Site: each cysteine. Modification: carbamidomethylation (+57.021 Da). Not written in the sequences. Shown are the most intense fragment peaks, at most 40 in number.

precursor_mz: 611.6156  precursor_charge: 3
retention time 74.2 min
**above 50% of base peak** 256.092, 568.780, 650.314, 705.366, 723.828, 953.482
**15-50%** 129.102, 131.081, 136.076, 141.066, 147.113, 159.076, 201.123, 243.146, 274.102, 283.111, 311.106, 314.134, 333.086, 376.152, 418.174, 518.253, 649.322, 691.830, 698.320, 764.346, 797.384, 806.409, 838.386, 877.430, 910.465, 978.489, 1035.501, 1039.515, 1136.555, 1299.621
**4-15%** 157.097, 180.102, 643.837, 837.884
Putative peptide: GTDIM[+15.9949]YTGTLDCWRK
Estimated probability: 0.99
Modified residues: oxidation on M5
Chemical formula: C78H121N21O26S2
Error: +0.9 ppm
Intensity explained: 61%
Bonds covered: 11 of 14
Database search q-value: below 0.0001
Protein match: ADP/ATP translocase 2 (Slc25a5, P51881)
Residues: 246-260
Taxon: Mus musculus
Assignments:
129.102	y1-H2O+
131.081	a2+
136.076	Y immonium
141.066	b2-H2O+
147.113	y1+
159.076	b2+
256.092	b3-H2O+
274.102	b3+
283.111	internal M[+15.9949]Y-CO
311.106	internal M[+15.9949]Y
376.152	internal DIM[+15.9949]
518.253	y8++
568.780	y9++
649.322	y4+
650.314	y10++
691.830	y11-CH4SO++
723.828	y11++
764.346	y5+
837.884	y13++
838.386	y13++ isotope
877.430	y6+
978.489	y7+
1035.501	y8+
1136.555	y9+
1299.621	y10+

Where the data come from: The origin of the sample is Mus musculus. The sample: material: retina; genotype: wild type; health: healthy; time: postnatal day 38; setting: dark rearing to postnatal day 28, then cyclic light rearing for 9 days; sex: male. Enzyme used for proteolysis: trypsin. Spectra were acquired by HCD fragmentation; the instrument was Q Exactive.